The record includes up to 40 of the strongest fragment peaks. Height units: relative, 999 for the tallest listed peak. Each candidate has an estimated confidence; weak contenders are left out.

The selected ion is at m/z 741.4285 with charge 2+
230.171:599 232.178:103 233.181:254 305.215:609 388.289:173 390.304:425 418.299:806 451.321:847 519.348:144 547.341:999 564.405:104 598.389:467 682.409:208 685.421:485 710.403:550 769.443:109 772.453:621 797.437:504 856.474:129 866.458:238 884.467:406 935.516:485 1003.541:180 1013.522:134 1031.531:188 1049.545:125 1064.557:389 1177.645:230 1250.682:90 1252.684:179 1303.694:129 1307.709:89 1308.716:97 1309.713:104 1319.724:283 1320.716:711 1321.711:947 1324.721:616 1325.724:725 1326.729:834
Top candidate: [TMTpro]-LEYSSFK[TMTpro] (prob. 99%)
Modified residues: a TMTpro tag on the N-terminus and a TMTpro tag on K7
Precursor mass error: +0.1 ppm
Intensity explained: 58%
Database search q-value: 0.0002
Protein match: Kinesin-like protein KIF15 (KIF15, Q9NS87)
Position in protein: 819-825
Taxon: Homo sapiens
Measured neutral mass: 1480.842 Da
Peak identities: 305.215 -> intact tag | 390.304 -> a1 | 418.299 -> b1 | 451.321 -> y1 | 519.348 -> a2 | 547.341 -> b2 | 598.389 -> y2 | 682.409 -> a3 | 685.421 -> y3 | 710.403 -> b3 | 769.443 -> a4 | 772.453 -> y4 | 797.437 -> b4 | 856.474 -> a5 | 866.458 -> b5-H2O | 884.467 -> b5 | 935.516 -> y5 | 1003.541 -> a6 | 1013.522 -> b6-H2O | 1031.531 -> b6 | 1064.557 -> y6

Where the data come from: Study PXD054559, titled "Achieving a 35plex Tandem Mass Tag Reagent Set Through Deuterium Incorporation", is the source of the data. Derived from Homo sapiens. Sample details: material: cells. The enzyme used for digestion was trypsin. Fragmentation type: HCD.